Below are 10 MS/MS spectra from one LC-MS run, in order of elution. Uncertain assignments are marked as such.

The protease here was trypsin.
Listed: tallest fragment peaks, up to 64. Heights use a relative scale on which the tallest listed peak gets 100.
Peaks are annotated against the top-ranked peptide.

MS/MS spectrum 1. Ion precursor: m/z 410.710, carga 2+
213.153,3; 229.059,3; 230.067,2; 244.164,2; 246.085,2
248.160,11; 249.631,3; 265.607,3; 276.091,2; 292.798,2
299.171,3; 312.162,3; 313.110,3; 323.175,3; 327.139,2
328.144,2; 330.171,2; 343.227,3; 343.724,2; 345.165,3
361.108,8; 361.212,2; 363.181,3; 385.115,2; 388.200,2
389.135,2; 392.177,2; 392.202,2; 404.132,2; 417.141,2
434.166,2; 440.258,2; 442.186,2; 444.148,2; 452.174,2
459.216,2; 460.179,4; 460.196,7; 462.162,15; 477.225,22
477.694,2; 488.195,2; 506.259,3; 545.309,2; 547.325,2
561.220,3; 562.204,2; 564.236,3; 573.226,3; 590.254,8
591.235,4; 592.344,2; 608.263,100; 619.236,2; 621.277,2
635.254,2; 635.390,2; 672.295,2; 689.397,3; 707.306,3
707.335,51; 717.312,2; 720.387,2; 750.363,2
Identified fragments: 213.153 b2+; 248.160 y2+; 345.165 y6-H2O++; 363.181 y3+; 459.216 y4-H2O+; 460.179 int. VMND; 460.196 y4-NH3+; 462.162 int. MNDT; 477.225 y4+; 590.254 y5-H2O+; 591.235 y5-NH3+; 608.263 y5+; 707.335 y6+
Ranked matches:
* LVMNDTK 0.95
Chemical formula: C34H61N9O12S | Cleavages seen: 5 of 6

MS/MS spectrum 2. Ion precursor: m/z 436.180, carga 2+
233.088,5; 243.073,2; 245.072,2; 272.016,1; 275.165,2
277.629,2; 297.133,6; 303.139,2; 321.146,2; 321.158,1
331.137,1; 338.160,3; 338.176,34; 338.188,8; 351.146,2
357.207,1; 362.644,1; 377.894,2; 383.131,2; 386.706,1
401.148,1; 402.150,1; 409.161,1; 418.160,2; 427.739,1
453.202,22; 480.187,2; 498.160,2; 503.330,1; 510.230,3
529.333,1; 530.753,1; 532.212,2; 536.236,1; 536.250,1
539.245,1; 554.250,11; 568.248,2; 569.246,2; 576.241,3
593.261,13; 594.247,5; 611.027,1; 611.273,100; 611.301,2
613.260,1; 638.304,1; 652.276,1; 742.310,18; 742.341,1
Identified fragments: 277.629 y4++; 297.133 y5-H2O++; 338.176 y2+; 401.148 b4-H2O+; 453.202 y3+; 536.236 y4-H2O+; 554.250 y4+; 593.261 y5-H2O+; 594.247 y5-NH3+; 611.273 y5+; 742.310 y6+
Ranked matches:
* EMGTDYR 0.98
Chemical formula: C35H54N10O14S | Cleavages seen: 5 of 6

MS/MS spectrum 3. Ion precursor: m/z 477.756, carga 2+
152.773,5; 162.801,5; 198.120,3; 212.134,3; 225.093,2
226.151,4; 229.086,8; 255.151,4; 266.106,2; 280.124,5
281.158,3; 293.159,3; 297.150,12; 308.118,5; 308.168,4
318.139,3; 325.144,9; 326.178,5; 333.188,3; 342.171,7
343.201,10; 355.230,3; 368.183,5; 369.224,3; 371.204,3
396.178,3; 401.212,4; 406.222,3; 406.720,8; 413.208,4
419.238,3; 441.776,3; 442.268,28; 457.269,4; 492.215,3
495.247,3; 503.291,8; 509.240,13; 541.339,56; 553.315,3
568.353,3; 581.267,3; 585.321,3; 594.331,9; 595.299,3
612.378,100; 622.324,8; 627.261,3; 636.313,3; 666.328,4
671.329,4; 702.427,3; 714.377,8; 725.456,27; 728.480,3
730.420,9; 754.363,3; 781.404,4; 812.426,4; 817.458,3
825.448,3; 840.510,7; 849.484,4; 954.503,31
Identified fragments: 225.093 b2+; 333.188 y2+; 492.215 b5-NH3+; 503.291 y4+; 509.240 b5+; 594.331 a6+; 622.324 b6+; 730.420 y6+; 954.503 prec+
Ranked matches:
* HSLNGLWK 0.85
Chemical formula: C44H67N13O11 | Cleavages seen: 4 of 7

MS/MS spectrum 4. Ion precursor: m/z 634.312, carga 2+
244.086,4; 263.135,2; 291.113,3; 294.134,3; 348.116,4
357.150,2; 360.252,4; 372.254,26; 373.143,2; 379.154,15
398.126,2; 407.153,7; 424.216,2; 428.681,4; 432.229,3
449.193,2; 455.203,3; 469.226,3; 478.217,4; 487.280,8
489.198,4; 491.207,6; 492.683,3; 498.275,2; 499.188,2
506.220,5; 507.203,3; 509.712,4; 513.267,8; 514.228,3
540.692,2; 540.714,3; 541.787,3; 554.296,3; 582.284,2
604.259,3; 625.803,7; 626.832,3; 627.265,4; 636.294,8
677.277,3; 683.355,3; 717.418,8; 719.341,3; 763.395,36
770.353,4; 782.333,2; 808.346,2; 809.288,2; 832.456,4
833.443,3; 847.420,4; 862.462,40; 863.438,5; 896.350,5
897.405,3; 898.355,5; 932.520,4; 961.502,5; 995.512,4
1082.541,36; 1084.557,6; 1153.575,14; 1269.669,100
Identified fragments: 541.787 y10++; 625.803 prec-NH3++; 717.418 y7+; 832.456 y8+; 995.512 y9+; 1082.541 y10+; 1153.575 y11+
Ranked matches:
* NASYDGSTIIAR 0.50

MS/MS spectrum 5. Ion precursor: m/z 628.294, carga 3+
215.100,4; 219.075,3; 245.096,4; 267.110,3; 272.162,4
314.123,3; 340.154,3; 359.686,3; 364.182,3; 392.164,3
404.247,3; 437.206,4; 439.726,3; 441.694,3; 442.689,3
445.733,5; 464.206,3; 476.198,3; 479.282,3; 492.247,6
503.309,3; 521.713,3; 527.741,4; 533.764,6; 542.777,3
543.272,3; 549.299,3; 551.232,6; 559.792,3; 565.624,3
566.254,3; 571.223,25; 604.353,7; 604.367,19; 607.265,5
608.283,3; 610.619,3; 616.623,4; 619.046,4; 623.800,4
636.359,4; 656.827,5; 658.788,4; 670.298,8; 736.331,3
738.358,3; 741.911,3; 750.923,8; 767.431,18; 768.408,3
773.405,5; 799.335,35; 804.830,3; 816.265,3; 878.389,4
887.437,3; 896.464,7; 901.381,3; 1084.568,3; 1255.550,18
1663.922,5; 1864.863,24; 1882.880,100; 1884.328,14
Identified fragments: nothing assigned
Ranked matches: none found

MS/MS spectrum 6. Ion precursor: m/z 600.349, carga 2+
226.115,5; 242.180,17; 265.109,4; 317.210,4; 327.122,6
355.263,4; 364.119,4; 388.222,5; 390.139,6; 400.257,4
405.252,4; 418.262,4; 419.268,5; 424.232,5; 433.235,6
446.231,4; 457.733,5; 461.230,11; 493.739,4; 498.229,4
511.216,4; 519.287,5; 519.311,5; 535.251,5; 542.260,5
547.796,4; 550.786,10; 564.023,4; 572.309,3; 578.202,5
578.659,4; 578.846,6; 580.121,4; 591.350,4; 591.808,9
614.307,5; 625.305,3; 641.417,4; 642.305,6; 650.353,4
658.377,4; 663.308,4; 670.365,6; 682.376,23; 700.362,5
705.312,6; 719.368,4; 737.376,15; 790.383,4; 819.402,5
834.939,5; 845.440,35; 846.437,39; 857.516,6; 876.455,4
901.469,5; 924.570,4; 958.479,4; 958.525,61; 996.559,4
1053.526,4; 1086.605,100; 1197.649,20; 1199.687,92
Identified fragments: 400.257 y4-H2O+; 418.262 y4+; 519.311 y5+; 591.350 prec-H2O++; 682.376 y6+; 845.440 y7+; 958.525 y8+; 996.559 b8+; 1086.605 y9+
Ranked matches:
* IKIYYTTLGK 0.99
Chemical formula: C58H94N12O15 | Cleavages seen: 7 of 9

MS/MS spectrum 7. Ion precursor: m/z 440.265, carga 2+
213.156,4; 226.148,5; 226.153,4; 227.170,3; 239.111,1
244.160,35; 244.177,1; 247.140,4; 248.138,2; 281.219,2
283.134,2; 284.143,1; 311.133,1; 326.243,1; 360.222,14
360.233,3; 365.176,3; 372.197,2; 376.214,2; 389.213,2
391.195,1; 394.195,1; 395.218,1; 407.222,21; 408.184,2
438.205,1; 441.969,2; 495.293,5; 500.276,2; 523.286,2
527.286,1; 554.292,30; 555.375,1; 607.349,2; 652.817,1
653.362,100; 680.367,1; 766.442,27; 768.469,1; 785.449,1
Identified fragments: 213.156 int. IV; 226.153 y2-H2O+; 227.170 b2+; 244.160 y2+; 247.140 int. VF; 326.243 b3+; 360.222 int. IVF; 389.213 y3-H2O+; 407.222 y3+; 523.286 int. IVFY; 554.292 y4+; 653.362 y5+; 766.442 y6+
Ranked matches:
* IIVFYPK 0.85
Chemical formula: C46H70N8O9 | Cleavages seen: 5 of 6

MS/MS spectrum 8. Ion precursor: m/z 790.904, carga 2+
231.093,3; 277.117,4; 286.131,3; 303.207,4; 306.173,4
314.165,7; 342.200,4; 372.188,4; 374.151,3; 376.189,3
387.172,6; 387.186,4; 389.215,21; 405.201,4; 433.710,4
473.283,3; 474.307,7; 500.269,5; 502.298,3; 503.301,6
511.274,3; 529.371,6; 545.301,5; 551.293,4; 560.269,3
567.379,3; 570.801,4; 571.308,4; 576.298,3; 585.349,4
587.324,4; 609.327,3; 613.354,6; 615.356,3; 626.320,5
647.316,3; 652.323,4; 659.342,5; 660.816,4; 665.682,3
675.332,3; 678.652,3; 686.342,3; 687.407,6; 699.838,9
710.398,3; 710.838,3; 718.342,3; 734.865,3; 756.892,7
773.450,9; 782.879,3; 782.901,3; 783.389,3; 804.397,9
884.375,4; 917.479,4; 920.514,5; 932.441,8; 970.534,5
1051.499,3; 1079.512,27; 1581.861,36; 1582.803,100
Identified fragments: nothing assigned
Ranked matches: no reliable match

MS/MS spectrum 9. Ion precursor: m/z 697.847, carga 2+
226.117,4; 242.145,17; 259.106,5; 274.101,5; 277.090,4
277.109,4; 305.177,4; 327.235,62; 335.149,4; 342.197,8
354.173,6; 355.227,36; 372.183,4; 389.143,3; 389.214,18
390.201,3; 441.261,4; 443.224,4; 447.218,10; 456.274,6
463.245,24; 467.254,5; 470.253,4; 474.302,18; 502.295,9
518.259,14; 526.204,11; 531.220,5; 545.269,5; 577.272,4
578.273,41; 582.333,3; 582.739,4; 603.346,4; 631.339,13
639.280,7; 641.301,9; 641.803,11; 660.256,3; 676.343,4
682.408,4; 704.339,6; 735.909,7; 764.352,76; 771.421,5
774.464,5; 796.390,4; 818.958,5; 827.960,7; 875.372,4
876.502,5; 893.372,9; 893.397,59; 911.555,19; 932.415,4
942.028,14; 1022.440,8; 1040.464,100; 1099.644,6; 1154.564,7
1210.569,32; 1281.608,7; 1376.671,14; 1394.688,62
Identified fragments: nothing assigned
Ranked matches: no peptide assigned

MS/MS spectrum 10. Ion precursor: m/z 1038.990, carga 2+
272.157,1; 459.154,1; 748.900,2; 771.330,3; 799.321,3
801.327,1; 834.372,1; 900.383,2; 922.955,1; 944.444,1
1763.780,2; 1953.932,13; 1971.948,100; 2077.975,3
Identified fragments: nothing assigned
Ranked matches: unidentified